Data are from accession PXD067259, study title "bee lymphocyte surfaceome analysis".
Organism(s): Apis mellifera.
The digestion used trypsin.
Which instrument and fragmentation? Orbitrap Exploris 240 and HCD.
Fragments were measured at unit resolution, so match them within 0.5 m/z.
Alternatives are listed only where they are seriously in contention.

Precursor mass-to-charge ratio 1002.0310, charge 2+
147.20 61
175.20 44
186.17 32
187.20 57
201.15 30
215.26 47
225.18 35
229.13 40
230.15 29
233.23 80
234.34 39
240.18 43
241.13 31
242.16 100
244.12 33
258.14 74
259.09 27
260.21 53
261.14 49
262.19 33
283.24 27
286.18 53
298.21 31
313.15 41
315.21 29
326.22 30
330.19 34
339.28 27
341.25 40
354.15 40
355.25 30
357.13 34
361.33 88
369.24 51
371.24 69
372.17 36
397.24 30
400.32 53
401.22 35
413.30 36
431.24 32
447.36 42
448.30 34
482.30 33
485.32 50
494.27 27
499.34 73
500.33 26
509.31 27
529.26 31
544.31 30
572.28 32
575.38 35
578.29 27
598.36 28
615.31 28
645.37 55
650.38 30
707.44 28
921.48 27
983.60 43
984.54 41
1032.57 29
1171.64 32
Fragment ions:
147.20 → y1 +K
260.21 → y2 +L
361.33 → y3 +T
575.38 → y5 +TI
242.16 → b2 +LQ
371.24 → b3 +E
499.34 → b4 +Q
598.36 → b5 +V
921.48 → b8 +HAD
1171.64 → b10 +HL
225.18 → b2-NH3
482.30 → b4-NH3
707.44 → a6
500.33 → b4 13C
Best match: LQEQVHADHLQETITLK 99%
Elemental formula: C87H143N25O29
Monoisotopic mass: 2002.0484 Da
Precursor mass error: -0.5 ppm
Matched intensity: 27%
Bond coverage: 10 of 16
Source protein: MICOS complex subunit MIC60 (408548, A0A7M7LQI1)
Observed mass: 2002.047 Da
Residues whose order the peaks leave open: L1-Q2, H6-D8, H9-L10, Q11-E12, T13-I14